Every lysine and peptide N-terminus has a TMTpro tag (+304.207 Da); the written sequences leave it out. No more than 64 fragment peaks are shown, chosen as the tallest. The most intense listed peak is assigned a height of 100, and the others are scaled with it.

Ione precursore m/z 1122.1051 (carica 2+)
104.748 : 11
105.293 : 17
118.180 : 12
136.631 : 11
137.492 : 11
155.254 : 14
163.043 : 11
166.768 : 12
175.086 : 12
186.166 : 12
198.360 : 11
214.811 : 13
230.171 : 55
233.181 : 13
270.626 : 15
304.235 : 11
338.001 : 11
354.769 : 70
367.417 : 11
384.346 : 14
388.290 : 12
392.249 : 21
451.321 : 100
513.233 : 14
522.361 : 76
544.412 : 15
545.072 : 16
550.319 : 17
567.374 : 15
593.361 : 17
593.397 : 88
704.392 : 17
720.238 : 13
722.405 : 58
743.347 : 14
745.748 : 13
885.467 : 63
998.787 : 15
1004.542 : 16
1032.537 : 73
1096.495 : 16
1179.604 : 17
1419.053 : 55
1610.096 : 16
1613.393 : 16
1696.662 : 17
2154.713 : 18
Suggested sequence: SASATYFFEDQVAAK
Assignment confidence: 99%
Mods: only the fixed ones
Elemental formula: C90[13C]14H157N19[15N]4O31
Monoisotopic mass: 2242.1767 Da
Precursor error: +8.4 ppm
Explained intensity: 46%
Protein: Platelet-activating factor acetylhydrolase (Pla2g7, Q60963)
Residues: 182-196
Organism: Mus musculus
Assigned peaks: {"451.321": "y1", "593.397": "y3", "522.361": "y2", "1032.537": "b7", "885.467": "b6", "722.405": "b5", "392.249": "b1", "550.319": "b3", "1179.604": "b8", "704.392": "b5-H2O", "1004.542": "a7"}

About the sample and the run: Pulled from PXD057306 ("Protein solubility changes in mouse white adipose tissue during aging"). Organism of origin: Mus musculus. The sample: run type: fraction series; material: white adipose tissue; fraction: basic pH reverse phase fraction 34. The proteins had been digested by trypsin. Setup: Q Exactive HF, HCD.